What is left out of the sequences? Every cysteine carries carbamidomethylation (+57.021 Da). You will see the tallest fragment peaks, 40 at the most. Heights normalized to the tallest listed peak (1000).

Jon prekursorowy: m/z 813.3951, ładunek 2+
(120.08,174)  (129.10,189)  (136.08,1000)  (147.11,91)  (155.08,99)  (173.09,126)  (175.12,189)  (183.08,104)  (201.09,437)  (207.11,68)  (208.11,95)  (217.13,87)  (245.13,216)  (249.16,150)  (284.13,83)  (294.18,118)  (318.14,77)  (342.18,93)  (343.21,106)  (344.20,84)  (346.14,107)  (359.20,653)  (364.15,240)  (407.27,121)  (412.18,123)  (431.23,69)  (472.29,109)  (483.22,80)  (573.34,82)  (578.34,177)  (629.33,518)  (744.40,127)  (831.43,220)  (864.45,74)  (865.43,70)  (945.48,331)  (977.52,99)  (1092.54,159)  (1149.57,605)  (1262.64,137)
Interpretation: EAYLGFNSGNTLPSR
Estimated confidence: 99%
Chemical formula: C71H108N20O24
Monoisotopic mass: 1624.7845 Da
Matched intensity: 64%
Bond coverage: 11 of 14
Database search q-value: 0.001
Protein's organism: Neurospora crassa
Measured neutral mass: 1624.776 Da
Peptide ends: one end was not made by the enzyme
Fragment annotation: 136.08 -> immonium Y; 359.20 -> y3; 1149.57 -> y11; 201.09 -> b2; 945.48 -> y9; 364.15 -> b3; 831.43 -> y8; 175.12 -> y1; 120.08 -> immonium F; 1092.54 -> y10; 1262.64 -> y12; 744.40 -> y7; 173.09 -> a2; 472.29 -> y4; 346.14 -> b3-H2O; 183.08 -> b2-H2O; 342.18 -> y3-NH3; 573.34 -> y5

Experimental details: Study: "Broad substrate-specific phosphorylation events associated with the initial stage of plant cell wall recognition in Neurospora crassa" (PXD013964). Taxonomy: Neurospora crassa. Recorded for this sample: strain: FGSC 2489; genotype: wild type; medium: Vogel's salts, pre-grown on 2% sucrose; treatment: D-xylose; dose: 2 mM; time: 2 minute. Digestion was done with trypsin. For these measurements the instrument was Q Exactive.